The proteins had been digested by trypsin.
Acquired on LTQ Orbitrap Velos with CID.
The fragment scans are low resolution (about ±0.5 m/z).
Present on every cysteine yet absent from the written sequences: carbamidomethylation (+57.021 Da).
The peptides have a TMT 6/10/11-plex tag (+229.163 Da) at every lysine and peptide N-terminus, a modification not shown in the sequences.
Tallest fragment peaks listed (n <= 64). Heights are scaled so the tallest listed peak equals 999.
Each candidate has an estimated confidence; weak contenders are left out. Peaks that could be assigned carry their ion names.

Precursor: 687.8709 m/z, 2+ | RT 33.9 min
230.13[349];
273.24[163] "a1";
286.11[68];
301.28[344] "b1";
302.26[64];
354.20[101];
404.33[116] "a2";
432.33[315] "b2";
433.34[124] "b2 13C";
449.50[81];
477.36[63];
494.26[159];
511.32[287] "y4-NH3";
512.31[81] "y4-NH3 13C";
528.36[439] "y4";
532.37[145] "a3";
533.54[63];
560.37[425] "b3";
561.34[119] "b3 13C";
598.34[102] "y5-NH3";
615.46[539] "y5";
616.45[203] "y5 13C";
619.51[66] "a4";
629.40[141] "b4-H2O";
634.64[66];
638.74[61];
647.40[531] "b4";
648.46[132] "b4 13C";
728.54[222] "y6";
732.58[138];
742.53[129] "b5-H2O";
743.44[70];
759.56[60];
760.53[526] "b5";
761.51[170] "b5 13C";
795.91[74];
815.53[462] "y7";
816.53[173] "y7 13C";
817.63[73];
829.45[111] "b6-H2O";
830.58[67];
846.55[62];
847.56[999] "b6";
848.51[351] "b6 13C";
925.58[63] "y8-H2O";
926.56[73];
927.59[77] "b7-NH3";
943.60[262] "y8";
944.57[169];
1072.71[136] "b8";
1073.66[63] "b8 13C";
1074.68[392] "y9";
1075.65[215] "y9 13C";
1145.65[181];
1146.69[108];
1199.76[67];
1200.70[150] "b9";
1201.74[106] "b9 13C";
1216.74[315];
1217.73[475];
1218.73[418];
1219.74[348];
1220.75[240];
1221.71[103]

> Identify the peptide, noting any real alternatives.
AMQSISPQQR (almost certain, 99%)

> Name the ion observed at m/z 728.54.
m/z 728.54 is assigned as y6, that is, the last 6 residues (ISPQQR), charge 1+.

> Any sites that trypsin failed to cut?
No site was missed.